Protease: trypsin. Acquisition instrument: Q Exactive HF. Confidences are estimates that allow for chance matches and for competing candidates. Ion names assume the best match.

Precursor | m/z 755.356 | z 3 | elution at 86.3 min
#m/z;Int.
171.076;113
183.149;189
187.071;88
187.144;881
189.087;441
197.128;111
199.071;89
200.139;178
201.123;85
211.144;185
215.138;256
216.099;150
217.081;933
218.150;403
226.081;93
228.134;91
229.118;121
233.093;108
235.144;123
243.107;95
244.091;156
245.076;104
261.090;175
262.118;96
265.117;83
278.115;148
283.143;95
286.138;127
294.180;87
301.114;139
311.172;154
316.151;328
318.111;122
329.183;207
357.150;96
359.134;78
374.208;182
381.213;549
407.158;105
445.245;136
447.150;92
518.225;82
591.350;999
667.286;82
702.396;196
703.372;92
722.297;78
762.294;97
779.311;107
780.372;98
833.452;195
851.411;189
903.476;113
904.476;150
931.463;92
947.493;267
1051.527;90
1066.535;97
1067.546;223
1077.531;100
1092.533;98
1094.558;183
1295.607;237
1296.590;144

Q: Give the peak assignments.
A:
y2 +AK: 218.150
y3 +Y: 381.213
y5 +PI: 591.350
y7 +NQ: 833.452
y8 +N: 947.493
y9 +F: 1094.558
b2 +SE: 217.081
b3 +V: 316.151
b6 +YNE: 722.297
b7 +G: 779.311
y2-H2O: 200.139
y2-NH3: 201.123
y9-NH3: 1077.531
b2-H2O: 199.071
b7-NH3: 762.294
a2: 189.087
int(PI-CO): 183.149
int(EG): 187.071
int(PI): 211.144
int(NE-CO): 216.099
int(NE-H2O): 226.081
int(EV): 229.118
int(NQ): 243.107
int(NE): 244.091
int(FN): 262.118
int(YN): 278.115
int(EGV): 286.138
int(NEG): 301.114
int(NNQ): 357.150
int(PIY): 374.208
int(YNE): 407.158
int(PIYA): 445.245

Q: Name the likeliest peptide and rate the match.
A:
1) SEVYNEGVEYFNNQPIYAK (99%)

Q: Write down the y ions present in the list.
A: y2, y3, y5, y7, y8 and y9.

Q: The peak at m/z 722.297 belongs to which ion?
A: For m/z 722.297, the assignment is b6: the first 6 residues (SEVYNE), charge 1+.